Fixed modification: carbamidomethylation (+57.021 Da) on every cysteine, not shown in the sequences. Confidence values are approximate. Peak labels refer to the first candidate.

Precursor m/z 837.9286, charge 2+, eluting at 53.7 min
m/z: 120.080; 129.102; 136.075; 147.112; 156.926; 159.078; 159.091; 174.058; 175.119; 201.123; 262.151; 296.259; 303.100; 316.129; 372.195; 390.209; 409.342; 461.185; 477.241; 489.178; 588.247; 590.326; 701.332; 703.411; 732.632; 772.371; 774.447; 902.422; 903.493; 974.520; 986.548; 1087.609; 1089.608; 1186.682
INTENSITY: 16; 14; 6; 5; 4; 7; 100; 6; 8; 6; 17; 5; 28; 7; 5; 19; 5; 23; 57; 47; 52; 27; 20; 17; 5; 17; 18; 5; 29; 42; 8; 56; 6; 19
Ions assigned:
175.12 → y1
262.15 → y2
390.21 → y3
477.24 → y4
590.33 → y5
703.41 → y6
774.45 → y7
903.49 → y8
974.52 → y9
1087.61 → y10
1186.68 → y11
174.06 → b1
303.10 → b2
489.18 → b3
588.25 → b4
701.33 → b5
772.37 → b6
372.20 → y3-H2O
461.19 → a3
201.12 → internal-LS
316.13 → internal-EW
159.09 → Imm-W
Proposed peptides:
1) (+42.01)-MEWVLAEALLSQSR: 0.99
Elemental formula: C74H119N19O23S | Intensity explained: 88% | Bonds covered: 13 of 13 | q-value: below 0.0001 | Organism: Homo sapiens | Measured neutral mass: 1673.843 Da | Order taken from the database: none

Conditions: The sample originates from Homo sapiens. The digestion used trypsin. The instrument in this experiment was Q Exactive Plus; ions were fragmented by HCD.